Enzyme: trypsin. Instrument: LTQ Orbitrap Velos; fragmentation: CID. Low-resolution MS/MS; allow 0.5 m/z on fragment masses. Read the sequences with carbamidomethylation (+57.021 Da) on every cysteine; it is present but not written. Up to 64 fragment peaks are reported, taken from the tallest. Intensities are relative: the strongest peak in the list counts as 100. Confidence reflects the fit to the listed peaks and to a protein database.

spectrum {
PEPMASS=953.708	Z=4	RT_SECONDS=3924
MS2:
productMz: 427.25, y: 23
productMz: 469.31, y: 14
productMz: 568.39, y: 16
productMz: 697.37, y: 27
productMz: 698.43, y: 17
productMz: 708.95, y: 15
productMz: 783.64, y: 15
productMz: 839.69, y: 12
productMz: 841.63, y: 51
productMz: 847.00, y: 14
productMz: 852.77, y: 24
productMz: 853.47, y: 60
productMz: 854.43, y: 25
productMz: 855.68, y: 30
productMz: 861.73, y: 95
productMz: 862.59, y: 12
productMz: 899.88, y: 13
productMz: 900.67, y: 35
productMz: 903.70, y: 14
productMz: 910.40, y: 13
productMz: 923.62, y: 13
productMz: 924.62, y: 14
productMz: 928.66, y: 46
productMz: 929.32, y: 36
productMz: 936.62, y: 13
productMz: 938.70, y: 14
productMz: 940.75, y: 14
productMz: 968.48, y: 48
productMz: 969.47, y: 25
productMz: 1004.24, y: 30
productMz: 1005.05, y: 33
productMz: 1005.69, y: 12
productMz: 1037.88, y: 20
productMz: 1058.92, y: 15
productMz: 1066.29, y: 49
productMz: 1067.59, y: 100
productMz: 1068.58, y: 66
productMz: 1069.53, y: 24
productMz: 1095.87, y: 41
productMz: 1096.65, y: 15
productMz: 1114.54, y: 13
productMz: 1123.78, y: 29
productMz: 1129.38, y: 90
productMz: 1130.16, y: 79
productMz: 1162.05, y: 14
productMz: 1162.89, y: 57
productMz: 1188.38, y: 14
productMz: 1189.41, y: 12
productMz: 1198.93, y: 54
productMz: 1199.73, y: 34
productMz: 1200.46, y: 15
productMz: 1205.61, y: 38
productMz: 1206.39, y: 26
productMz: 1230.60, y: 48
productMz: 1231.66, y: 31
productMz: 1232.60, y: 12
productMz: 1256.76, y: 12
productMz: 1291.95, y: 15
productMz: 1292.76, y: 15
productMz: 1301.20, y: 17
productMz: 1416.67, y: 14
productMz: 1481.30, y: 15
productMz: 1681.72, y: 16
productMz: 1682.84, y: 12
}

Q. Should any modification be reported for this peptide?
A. Modifications to report: none.

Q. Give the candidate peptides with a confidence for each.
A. TPEVTCVVVDVSHEDPEVQFKWYVDGVEVHNAK [firm]

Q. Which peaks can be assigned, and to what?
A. b4 427.25, y4 469.31, y5 568.39, y6 697.37, y12^2 708.95, y8 853.47, y8 isotope 854.43, b22^3 861.73, b17-18^2 938.70, y9 968.48, y9 isotope 969.47, y10 1067.59, y10 isotope 1068.58, y28^3 1095.87, y29^3 1129.38, b21^2 or b31^3 1198.93, y31^3 1205.61, y11 1230.60, y11 isotope 1231.66, b22^2 1291.95, y12 1416.67

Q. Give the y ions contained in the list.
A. y4, y5, y6, y8, y9, y10, y11, y12, y28, y29 and y31.

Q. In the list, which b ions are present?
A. b4 and b22.

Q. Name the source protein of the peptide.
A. Immunoglobulin heavy constant gamma 3 (IGHG3, P01860), residues 186 to 218.